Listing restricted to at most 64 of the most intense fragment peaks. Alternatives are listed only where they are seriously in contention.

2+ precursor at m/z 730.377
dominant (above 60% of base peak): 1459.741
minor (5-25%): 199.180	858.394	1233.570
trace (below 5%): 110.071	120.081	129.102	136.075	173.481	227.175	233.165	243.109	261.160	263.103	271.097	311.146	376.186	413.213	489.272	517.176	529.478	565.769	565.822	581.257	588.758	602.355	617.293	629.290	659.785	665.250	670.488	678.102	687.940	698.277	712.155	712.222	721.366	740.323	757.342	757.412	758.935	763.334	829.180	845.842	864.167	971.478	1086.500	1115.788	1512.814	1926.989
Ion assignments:
m/z 110.071: immonium H
m/z 120.081: immonium F
m/z 199.180: a(2)
m/z 227.175: b(2)
m/z 243.109: y(2)
m/z 376.186: int. LFD
m/z 413.213: y(4)
m/z 489.272: b(4)
m/z 602.355: b(5)
m/z 617.293: y(11)^2+
m/z 629.290: y(6)
m/z 721.366: parent-H2O^2+
m/z 740.323: y(7)-NH3
m/z 757.342: y(7)
m/z 858.394: y(8)
m/z 971.478: y(9)
m/z 1086.500: y(10)
m/z 1233.570: y(11)
m/z 1459.741: parent
Assignment: LLFDLTQDTGLSH
P(correct): 99%
Modifications: none | Molecular formula: C65H102N16O22 | Monoisotopic mass: 1458.7355 Da | Explained intensity: 76% | Bond coverage: 8 of 12 | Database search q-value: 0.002 | Order not shown by the fragments: D8-T9, G10-L11, S12-H13

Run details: The material is from Homo sapiens. Data were acquired on peptides that had not been treated with a protease. MS/MS acquired on Orbitrap Fusion.